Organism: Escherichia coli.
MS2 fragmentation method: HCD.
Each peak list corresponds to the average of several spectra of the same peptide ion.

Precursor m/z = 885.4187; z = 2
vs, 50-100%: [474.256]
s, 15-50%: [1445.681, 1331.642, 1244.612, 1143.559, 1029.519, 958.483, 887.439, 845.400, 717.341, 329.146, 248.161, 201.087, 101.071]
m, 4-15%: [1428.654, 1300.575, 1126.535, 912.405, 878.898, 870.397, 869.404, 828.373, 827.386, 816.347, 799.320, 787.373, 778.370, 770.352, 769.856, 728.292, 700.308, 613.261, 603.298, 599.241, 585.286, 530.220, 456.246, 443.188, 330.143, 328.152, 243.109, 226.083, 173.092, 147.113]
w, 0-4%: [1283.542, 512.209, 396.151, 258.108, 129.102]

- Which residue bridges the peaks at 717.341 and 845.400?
  They sit 128.059 apart, and that matches glutamine (Q) (residue mass 128.059).

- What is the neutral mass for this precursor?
  Subtract 1.00728 from the m/z and multiply the result by 2: 1768.823 Da.

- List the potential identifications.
  AEQNSPNALQNEPETK (almost certain)

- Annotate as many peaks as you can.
  * 101.07 = imm Q
* 129.10 = y1-18
* 147.11 = y1
* 173.09 = a2
* 201.09 = b2
* 243.11 = int QN
* 248.16 = y2
* 258.11 = int EQ
* 328.15 = int PET
* 329.15 = b3
* 330.14 = int QNS
* 443.19 = b4
* 456.25 = y4-18
* 474.26 = y4
* 512.21 = b5-18
* 530.22 = b5
* 585.29 = y5-18
* 603.30 = y5
* 700.31 = y6-17
* 717.34 = y6
* 827.39 = y7-18
* 828.37 = y7-17
* 845.40 = y7
* 958.48 = y8
* 1029.52 = y9
* 1126.54 = y10-17
* 1143.56 = y10

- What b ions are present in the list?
  b2, b3, b4 and b5.